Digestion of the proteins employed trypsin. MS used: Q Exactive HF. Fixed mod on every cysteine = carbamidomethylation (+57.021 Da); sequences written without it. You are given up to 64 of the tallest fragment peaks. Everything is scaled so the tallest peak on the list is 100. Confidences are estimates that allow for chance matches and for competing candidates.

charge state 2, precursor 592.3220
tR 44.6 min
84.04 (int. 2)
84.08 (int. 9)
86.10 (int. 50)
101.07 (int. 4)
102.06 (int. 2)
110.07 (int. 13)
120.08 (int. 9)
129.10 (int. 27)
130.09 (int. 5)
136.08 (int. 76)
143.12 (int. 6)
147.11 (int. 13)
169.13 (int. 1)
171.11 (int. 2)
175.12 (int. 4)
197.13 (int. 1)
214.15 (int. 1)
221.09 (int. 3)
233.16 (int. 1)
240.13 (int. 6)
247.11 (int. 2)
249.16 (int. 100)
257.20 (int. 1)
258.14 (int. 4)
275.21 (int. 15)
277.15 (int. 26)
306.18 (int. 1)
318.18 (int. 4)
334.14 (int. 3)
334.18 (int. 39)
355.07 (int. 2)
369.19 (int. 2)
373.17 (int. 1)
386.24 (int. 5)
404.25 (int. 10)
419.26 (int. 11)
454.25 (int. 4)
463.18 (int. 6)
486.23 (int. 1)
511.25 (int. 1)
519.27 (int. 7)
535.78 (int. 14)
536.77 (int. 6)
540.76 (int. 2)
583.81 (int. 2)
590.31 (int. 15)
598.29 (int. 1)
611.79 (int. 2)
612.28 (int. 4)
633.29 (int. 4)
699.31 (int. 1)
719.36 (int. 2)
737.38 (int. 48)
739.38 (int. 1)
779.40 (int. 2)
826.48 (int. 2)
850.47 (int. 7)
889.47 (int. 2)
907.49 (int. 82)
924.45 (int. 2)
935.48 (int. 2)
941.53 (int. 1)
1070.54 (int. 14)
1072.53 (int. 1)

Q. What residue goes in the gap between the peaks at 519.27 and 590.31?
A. gap=71.04; residue=alanine (A); residue mass=71.04

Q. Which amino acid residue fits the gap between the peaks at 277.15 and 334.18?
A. Gap 57.03: glycine (G), residue mass 57.02.

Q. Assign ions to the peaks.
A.
y1 +K: 147.11
y2 +K: 275.21
y3 +E: 404.25
y4 +D: 519.27
y5 +A: 590.31
y6 +F: 737.38
y6²⁺: 369.19
y7 +I: 850.47
y8 +G: 907.49
y8²⁺: 454.25
y9 +Y: 1070.54
y9²⁺: 535.78
b2 +LY: 277.15
b3 +G: 334.18
y1-H2O: 129.10
y1-NH3: 130.09
y2-H2O: 257.20
y3-H2O: 386.24
y8-H2O: 889.47
a2: 249.16
a3: 306.18
prec-NH3²⁺: 583.81
internal-GI-CO: 143.12
internal-GI: 171.11
internal-YG: 221.09
internal-EK-H2O: 240.13
internal-EK: 258.14
internal-GIF: 318.18
internal-FAD: 334.14
internal-DEK: 373.17
internal-FADE: 463.18
immonium E-H2O: 84.04
immonium K-NH3: 84.08
immonium L/I: 86.10
immonium E: 102.06
immonium F: 120.08
immonium Y: 136.08

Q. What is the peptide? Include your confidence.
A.
* LYGIFADEKK | secure